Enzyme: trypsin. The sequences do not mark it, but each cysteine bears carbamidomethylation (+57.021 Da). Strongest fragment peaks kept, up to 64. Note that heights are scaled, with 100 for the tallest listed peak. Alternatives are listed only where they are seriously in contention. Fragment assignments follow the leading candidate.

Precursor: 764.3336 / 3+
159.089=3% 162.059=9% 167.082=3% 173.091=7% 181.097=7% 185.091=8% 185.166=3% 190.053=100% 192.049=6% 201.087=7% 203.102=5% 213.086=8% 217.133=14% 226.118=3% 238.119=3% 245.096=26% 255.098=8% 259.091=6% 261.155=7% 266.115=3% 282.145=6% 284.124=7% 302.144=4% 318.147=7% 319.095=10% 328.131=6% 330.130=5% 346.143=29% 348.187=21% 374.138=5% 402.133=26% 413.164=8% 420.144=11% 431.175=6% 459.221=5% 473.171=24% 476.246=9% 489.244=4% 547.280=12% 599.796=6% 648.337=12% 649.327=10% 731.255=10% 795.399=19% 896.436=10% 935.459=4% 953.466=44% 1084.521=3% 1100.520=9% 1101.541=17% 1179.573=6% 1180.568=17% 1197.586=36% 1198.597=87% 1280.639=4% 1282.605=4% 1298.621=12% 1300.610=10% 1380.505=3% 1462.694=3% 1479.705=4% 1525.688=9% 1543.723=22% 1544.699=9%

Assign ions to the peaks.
{"a1": 162.059, "internal TA": 173.091, "b1": 190.053, "internal AE": 201.087, "internal PM(ox)": 245.096, "b2-CH4SO": 255.098, "internal EE": 259.091, "y2": 261.155, "b2": 319.095, "internal PM(ox)T-H2O": 328.131, "internal AEE": 330.130, "internal PM(ox)T": 346.143, "y3": 348.187, "internal EPM(ox)": 374.138, "b3-H2O": 402.133, "b3": 420.144, "internal ETAE": 431.175, "y4-NH3": 459.221, "b4-H2O": 473.171, "y4": 476.246, "y5": 547.280, "b6-H2O": 731.255, "y7": 795.399, "y9-H2O": 935.459, "y9": 953.466, "y11-H2O": 1179.573, "y11-NH3": 1180.568, "y11": 1197.586, "y14-NH3": 1525.688}

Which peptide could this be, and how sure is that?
{"(ac)-M(ox)ETAEEPM(ox)TPFGTFTAQSNK": "almost certain"}

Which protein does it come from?
Protein RER1 (SMACR_02209, A0A8S8ZSY1), residues 1 to 20.

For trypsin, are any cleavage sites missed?
Zero.

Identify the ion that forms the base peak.
Ion: b1. m/z: 190.053. Corresponds to the first residue (M), charge 1+.

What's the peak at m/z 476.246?
Ion: y4. m/z: 476.246. Corresponds to the last 4 residues (QSNK), charge 1+.